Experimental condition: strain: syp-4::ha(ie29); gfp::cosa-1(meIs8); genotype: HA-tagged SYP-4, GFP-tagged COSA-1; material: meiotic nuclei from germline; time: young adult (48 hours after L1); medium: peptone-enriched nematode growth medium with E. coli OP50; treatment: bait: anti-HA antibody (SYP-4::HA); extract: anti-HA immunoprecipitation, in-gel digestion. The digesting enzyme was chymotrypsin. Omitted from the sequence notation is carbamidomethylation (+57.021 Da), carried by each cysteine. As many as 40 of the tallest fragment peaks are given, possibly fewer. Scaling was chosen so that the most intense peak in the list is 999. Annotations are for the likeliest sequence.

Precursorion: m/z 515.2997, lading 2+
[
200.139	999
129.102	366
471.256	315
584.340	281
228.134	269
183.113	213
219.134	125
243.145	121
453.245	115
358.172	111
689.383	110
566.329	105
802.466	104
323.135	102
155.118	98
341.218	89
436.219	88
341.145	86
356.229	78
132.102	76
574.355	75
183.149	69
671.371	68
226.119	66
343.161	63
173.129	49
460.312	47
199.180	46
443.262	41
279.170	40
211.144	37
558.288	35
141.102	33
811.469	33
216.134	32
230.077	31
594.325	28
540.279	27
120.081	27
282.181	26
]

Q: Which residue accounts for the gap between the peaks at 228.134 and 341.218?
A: A residue mass of 113.084, that of leucine or isoleucine (L/I), matches the observed gap of 113.084.

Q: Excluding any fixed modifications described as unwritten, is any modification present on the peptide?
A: The answer is no.

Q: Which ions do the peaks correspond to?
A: {"y1": 132.102, "y2": 219.134, "y4": 460.312, "y5": 574.355, "y6": 689.383, "y7": 802.466, "b2": 228.134, "b3": 341.218, "b7": 811.469, "y5-NH3++": 279.170, "y6-H2O": 671.371, "a2": 200.139, "DN internal": 230.077, "NK internal": 243.145, "IDN internal": 343.161, "NKI internal": 356.229, "DNK internal": 358.172, "NKIS internal": 443.262, "IDNK internal": 471.256}

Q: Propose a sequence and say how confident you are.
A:
#1 NLIDNKISL	firm

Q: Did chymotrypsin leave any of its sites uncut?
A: The peptide has 1, after L2.